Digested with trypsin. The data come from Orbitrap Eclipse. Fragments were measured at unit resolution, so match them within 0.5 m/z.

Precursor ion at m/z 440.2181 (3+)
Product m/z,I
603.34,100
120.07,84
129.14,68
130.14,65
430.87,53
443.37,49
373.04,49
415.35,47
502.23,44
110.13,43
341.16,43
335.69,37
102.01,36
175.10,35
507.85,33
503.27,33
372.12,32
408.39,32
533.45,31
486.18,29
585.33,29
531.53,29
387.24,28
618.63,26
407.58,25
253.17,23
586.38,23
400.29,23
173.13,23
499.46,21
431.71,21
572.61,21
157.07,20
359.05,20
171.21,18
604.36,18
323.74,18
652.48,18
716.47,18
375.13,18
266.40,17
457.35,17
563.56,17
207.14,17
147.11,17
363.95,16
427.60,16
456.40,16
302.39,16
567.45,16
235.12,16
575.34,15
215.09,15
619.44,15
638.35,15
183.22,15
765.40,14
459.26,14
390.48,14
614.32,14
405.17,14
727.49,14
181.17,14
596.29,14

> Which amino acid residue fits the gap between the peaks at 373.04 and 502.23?
Observed 129.19, residue mass 129.04, matched to glutamate (E).

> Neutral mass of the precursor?
A neutral mass of 1317.632 Da follows from (m/z − 1.00728) × 3.

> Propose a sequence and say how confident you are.
RSEETLFDHGK
How sure: firm

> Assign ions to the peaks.
m/z 147.11: y1
m/z 341.16: y3
m/z 171.21: y3^2
m/z 456.40: y4
m/z 373.04: b3
m/z 502.23: b4
m/z 129.14: a1 or y1-H2O
m/z 302.39: y5^2 or b5^2
m/z 359.05: y6^2 or b6^2
m/z 603.34: y5 or b5
m/z 716.47: y6 or b6
m/z 110.13: imm. H
m/z 120.07: imm. F

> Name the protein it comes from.
EF hand domain-containing protein (TGME49_227800, S8GFP6), residues 582 to 592.

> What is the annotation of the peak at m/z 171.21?
The ion at m/z 171.21 is y3^2, corresponding to the last 3 residues (HGK), charge 2+.

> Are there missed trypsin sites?
Uncut after R1; total 1.

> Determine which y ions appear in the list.
y1, y3 and y4.